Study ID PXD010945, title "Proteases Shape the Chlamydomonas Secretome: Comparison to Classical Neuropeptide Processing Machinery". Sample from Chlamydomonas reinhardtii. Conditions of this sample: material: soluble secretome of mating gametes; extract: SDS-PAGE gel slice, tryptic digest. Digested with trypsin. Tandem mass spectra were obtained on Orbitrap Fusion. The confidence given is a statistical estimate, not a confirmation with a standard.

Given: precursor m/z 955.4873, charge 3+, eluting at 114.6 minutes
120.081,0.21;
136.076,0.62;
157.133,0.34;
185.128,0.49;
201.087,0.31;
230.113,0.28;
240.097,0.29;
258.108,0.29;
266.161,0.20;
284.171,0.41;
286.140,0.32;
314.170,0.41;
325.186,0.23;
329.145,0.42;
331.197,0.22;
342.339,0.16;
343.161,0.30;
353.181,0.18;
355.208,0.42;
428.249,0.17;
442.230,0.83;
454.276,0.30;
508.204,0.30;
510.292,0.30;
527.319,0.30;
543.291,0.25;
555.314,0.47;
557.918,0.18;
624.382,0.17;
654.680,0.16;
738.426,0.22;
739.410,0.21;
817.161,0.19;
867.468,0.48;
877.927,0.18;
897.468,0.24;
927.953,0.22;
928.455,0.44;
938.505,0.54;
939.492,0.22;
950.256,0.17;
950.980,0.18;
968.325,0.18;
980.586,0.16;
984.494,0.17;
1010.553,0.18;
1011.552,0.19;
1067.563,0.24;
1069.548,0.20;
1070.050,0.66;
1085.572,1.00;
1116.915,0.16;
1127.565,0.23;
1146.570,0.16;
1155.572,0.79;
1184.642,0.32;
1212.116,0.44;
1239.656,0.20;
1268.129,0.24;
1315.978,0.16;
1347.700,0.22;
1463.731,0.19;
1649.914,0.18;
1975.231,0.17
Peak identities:
284.171,y2 +HK
355.208,y3 +A
454.276,y4 +V
624.382,y6 +GL
738.426,y7 +N
867.468,y8 +E
938.505,y9 +A
1085.572,y10 +F
543.291,y10²⁺
1184.642,y11 +V
1347.700,y12 +Y
927.953,y16²⁺
984.494,y17²⁺ +L
1069.548,y19²⁺ +GL
1155.572,y21²⁺ +GD
1212.116,y22²⁺ +L
185.128,b2 +IA
314.170,b3 +E
442.230,b4 +Q
555.314,b5 +L
897.468,b9
1010.553,b10 +L
1239.656,b12 +TQ
266.161,y2-H2O
1067.563,y10-H2O
1146.570,y21-H2O²⁺
157.133,a2
527.319,a5
201.087,int. AE
230.113,int. TQ
240.097,int. EQ-H2O
258.108,int. EQ
286.140,int. LGD
329.145,int. AEQ
343.161,int. LGDG
508.204,int. TQYD
120.081,immonium F
136.076,immonium Y
928.455,y16²⁺ 13C
1011.552,b10 13C
Sequence: IAEQLGDGLLTQYDYVFAENGLVAHK, very strong
Modified residues: none
Theoretical neutral mass: 2863.4392 Da
Mass error: +0.3 ppm
Explained intensity: 74%
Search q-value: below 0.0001
Taxon: Chlamydomonas reinhardtii
Measured neutral mass: 2863.440 Da
Stretches of unproven order: I1-A2, G6-D7, G8-L9, T11-Q12, Y13-D14, G21-L22, H25-K26